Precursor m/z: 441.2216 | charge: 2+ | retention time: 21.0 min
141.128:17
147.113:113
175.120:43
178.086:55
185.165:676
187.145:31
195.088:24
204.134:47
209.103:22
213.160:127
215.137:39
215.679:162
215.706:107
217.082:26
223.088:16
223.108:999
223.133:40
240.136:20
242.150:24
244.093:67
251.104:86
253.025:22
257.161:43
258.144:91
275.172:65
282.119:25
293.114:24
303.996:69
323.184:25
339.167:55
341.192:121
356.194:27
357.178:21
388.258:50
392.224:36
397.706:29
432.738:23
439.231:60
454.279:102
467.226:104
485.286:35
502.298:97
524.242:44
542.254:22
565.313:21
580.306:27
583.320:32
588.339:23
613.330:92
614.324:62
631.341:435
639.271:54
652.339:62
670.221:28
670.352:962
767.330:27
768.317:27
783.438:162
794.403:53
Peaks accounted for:
- 147.113: y1
- 223.108: a2
- 251.104: b2
- 257.161: y2-H2O
- 258.144: y2-NH3
- 275.172: y2
- 339.167: internal ENL-H2O
- 356.194: internal NLQ
- 357.178: internal ENL
- 388.258: y3
- 397.706: y6++
- 502.298: y4
- 613.330: y5-H2O
- 631.341: y5
- 794.403: y6
Proposed sequence: SYENLQK, 99%
Formula: C38H60N10O14 | Cleavages seen: 6 of 6 | Observed mass: 880.429 Da
Probable second peptide in the scan: VISELHGK (2+, m/z 441.76): y2 204.134, b2 213.160, y3 341.192, y4 454.279, y5 583.320, y6 670.352, y7 783.438

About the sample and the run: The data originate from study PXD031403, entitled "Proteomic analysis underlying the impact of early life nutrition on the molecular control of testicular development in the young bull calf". Organism(s): Bos taurus. The digestion used trypsin. Instrument used: Q Exactive. Fragmentation used: HCD.